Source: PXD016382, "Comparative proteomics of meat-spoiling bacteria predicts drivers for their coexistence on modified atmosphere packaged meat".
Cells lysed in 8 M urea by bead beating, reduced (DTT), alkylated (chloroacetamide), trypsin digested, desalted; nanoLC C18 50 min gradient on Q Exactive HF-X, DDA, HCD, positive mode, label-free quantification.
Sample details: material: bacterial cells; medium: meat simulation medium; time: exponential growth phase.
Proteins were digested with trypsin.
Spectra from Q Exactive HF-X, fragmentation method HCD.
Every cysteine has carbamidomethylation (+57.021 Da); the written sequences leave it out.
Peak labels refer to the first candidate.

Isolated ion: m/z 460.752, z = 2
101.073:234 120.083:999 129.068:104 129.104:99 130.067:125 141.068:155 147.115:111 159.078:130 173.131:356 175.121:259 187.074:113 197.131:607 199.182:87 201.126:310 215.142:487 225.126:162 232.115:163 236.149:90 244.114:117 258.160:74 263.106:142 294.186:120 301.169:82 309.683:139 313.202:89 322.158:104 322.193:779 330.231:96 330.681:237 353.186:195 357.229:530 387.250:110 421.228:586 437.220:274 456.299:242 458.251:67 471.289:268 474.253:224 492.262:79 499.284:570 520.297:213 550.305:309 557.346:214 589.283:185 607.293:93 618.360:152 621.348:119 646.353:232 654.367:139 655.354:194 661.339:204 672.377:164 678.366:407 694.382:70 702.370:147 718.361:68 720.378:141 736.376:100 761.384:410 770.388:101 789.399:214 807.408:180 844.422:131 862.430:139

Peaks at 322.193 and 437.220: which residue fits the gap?
The step is 115.027; aspartate (D) has residue mass 115.027 and matches it.

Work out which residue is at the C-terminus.
It is arginine (R).

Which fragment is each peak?
120.083 [imm F], 322.193 [y2], 215.142 [a2], 678.366 [y5], 550.305 [y4], 437.220 [y3], 175.121 [y1], 330.681 [y5-H2O++], 101.073 [imm Q], 661.339 [y5-NH3], 353.186 [b3-H2O], 225.126 [b2-H2O]

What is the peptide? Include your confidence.
EIQLDFR 99%
Another precursor seems to contribute: RVGWFDTVVM(ox)R (3+), giving 313.202 [b3], 322.158 [y2], 421.228 [y3], 499.284 [b4], 520.297 [y4], 621.348 [y5], 646.353 [b5], 736.376 [y6], 761.384 [b6], 862.430 [b7]